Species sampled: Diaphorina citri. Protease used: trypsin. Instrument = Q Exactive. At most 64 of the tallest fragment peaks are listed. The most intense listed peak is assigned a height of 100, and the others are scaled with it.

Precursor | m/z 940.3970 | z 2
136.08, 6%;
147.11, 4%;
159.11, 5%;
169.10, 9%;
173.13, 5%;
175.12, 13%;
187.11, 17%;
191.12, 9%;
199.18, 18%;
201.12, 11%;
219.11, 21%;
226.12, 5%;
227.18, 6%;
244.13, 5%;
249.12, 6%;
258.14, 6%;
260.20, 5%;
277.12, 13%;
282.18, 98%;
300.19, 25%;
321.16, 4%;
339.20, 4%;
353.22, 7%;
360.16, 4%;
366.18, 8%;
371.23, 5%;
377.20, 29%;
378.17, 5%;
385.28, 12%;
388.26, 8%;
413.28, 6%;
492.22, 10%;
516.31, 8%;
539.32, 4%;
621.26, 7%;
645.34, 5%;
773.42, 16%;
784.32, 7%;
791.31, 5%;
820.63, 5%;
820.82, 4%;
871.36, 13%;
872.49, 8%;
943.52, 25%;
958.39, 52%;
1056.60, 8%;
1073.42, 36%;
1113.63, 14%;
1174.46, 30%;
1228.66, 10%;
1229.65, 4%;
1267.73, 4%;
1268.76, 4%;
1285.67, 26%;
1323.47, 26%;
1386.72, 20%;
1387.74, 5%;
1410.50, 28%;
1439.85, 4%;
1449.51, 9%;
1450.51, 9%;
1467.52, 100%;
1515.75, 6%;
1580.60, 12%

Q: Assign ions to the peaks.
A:
175.12,y1
377.20,y3
492.22,y4
621.26,y5
784.32,y6
871.36,y7
958.39,y8
1073.42,y9
1174.46,y10
1323.47,y11
1410.50,y12
1467.52,y13
1580.60,y14
187.11,b2
300.19,b3
413.28,b4
1449.51,y13-H2O
169.10,b2-H2O
282.18,b3-H2O
539.32,b6-H2O
159.11,a2
385.28,a4
173.13,internal SL-CO
199.18,internal LI-CO
201.12,internal SL
227.18,internal LI
258.14,internal IGS
371.23,internal SLIG
136.08,Imm-Y
1450.51,y13-H2O isotope

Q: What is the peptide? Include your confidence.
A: VSLIGSC(mmts)TN(deam)SSYEDMAR, almost certain

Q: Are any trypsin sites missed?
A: No, none.

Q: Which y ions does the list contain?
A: y1, y3, y4, y5, y6, y7, y8, y9, y10, y11, y12, y13 and y14.